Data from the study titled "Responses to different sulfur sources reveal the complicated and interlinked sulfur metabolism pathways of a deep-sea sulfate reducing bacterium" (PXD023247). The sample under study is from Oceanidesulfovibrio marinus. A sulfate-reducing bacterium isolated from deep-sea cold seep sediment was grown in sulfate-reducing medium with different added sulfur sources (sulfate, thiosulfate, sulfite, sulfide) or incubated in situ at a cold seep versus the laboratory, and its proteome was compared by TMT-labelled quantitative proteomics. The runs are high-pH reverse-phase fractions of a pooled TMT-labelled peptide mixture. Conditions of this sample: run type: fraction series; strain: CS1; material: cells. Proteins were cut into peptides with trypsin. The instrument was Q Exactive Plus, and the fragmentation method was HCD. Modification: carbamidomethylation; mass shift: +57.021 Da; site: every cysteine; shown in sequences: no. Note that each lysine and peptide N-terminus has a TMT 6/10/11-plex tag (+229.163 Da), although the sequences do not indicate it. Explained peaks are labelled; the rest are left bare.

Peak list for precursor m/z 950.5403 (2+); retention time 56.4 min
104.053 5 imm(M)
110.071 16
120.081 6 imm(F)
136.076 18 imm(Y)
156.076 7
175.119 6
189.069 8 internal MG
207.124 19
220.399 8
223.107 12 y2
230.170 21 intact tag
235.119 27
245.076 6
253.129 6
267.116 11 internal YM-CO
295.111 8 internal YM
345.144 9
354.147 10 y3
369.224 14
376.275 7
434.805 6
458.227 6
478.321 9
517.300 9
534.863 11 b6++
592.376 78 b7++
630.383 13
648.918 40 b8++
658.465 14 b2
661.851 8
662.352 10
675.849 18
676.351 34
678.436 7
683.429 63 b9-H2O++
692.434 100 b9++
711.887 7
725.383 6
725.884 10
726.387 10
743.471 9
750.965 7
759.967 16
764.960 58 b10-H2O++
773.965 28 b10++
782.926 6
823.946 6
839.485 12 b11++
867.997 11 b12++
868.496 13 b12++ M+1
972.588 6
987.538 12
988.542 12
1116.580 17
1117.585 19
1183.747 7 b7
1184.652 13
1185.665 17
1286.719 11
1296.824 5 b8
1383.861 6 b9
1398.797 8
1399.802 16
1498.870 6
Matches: {"AKPISIDLSYMGF": 0.75, "AKPISIDISYMGF": 0.20}
The I/L forms fit the peaks equally well.